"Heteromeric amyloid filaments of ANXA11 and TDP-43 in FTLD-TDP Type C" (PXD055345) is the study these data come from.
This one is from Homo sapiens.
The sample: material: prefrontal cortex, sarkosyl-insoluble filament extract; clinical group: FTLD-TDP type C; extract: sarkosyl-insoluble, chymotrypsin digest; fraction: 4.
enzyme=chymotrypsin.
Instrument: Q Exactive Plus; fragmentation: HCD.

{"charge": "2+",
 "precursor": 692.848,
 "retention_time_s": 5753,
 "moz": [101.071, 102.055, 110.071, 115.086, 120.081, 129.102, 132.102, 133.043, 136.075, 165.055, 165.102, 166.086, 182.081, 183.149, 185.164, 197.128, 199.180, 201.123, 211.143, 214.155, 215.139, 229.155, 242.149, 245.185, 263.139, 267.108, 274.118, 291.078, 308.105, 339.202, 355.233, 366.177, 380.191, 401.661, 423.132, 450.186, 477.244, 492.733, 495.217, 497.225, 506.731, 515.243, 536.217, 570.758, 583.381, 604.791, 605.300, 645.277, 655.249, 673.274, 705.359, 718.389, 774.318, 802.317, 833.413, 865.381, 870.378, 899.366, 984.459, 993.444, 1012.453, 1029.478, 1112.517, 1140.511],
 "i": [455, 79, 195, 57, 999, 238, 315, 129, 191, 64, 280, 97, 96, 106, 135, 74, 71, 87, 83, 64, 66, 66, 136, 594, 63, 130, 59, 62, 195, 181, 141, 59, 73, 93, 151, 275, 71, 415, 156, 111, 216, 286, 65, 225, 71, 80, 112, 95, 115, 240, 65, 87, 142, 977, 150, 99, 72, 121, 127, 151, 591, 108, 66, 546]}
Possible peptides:
1. FC[Carbamidomethyl]DIHEPLQLL - 0.99
Modified residues: carbamidomethylation on C2; Formula: C63H97N15O18S; Monoisotopic mass: 1383.6857 Da; Matched intensity: 70%; Cleavages seen: 9 of 10; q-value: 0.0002; Organism: Homo sapiens; Precursor neutral mass: 1383.681 Da
Annotated peaks:
- imm. Q, 101.071
- imm. E, 102.055
- imm. H, 110.071
- imm. F, 120.081
- y1, 132.102
- imm. C(cam), 133.043
- int(PL-CO), 183.149
- int(PL), 211.143
- int(LQ-CO), 214.155
- int(LQ), 242.149
- y2, 245.185
- int(HE), 267.108
- b2, 308.105
- int(PLQ), 339.202
- y3-H2O, 355.233
- int(DIH), 366.177
- int(IHE), 380.191
- b6(2+), 401.661
- b3, 423.132
- b7(2+), 450.186
- int(IHEP), 477.244
- int(DIHE), 495.217
- b8(2+), 506.731
- b4, 536.217
- b9(2+), 570.758
- y5, 583.381
- a5, 645.277
- b5, 673.274
- a6, 774.318
- b6, 802.317
- b7, 899.366
- a8, 984.459
- b8, 1012.453
- a9, 1112.517
- b9, 1140.511